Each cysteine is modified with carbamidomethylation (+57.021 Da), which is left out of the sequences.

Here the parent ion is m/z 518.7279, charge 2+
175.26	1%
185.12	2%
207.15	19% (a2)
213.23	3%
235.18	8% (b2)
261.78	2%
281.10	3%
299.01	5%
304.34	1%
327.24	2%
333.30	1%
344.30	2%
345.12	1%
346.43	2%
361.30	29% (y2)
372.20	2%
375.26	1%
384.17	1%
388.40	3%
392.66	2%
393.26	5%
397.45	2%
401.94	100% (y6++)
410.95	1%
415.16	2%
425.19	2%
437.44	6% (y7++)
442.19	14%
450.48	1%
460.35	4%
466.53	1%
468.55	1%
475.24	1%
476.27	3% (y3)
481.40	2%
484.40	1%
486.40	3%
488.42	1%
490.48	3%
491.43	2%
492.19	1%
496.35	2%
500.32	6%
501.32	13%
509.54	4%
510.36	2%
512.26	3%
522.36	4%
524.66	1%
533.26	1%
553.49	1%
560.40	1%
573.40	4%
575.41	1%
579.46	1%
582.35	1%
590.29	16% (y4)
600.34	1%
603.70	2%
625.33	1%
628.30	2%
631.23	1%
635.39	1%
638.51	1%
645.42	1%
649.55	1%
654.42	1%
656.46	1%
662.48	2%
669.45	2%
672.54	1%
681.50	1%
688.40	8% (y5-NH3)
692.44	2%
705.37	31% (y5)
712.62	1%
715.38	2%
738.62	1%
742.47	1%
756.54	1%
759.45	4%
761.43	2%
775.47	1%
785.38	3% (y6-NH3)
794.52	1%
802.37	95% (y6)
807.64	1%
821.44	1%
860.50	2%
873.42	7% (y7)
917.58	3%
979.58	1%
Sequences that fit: {"YAPDNDWR": "99%"}
Modifications: none; Formula: C46H61N13O15; Precursor error: +0.2 ppm; Intensity explained: 65%; Backbone bonds with an ion: 6 of 7; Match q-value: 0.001; Neutral mass: 1035.441 Da; Order not fixed by the main ion series: W7-R8

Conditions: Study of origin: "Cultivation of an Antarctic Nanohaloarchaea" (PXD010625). The proteins underwent trypsin digestion. The instrument was Orbitrap Fusion Lumos. Fragment m/z values are accurate only to about 0.5.